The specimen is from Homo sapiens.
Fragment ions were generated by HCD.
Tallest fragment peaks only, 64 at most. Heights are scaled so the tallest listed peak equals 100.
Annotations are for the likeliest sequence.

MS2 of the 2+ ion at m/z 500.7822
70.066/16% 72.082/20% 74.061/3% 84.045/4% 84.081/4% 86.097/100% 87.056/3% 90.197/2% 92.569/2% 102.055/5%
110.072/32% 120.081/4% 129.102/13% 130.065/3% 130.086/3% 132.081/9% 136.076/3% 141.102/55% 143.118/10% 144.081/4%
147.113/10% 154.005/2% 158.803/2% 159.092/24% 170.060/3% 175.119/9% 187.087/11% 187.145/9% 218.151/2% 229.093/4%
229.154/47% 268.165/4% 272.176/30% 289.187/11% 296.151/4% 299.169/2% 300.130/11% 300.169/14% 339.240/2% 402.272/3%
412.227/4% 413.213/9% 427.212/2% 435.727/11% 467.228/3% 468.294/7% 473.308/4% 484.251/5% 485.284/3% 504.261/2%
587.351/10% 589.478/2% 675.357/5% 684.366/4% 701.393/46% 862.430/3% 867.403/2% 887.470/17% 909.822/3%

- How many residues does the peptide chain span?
  Residue count: 9.

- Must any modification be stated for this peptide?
  No, none.

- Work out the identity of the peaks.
  y1 +K 147.113 | y2 +A 218.151 | y3 +A 289.187 | y4 +L 402.272 | y5 +A 473.308 | y6 +N 587.351 | y7 +N 701.393 | y8 +W 887.470 | b2 +LW 300.169 | y1-H2O 129.102 | y1-NH3 130.086 | y7-NH3 684.366 | y8-NH3^2+ 435.727 | a2 272.176 | NN internal 229.093 | NAL internal 299.169 | NNA internal 300.130 | NNAL internal 413.213 | imm. K-NH3 84.081 | imm. L/I 86.097 | imm. N 87.056 | imm. W 159.092

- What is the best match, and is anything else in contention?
  LWNNALAAK [99%]

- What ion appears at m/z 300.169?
  Ion b2 is the peak at m/z 300.169: the first 2 residues (LW), charge 1+.

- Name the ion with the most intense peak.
  At m/z 86.097: imm. L/I, corresponding to the immonium ion of leucine or isoleucine.

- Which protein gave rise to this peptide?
  Ubiquitin carboxyl-terminal hydrolase 34 (USP34, Q70CQ2), residues 471 to 479.

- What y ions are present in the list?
  y1, y2, y3, y4, y5, y6, y7 and y8.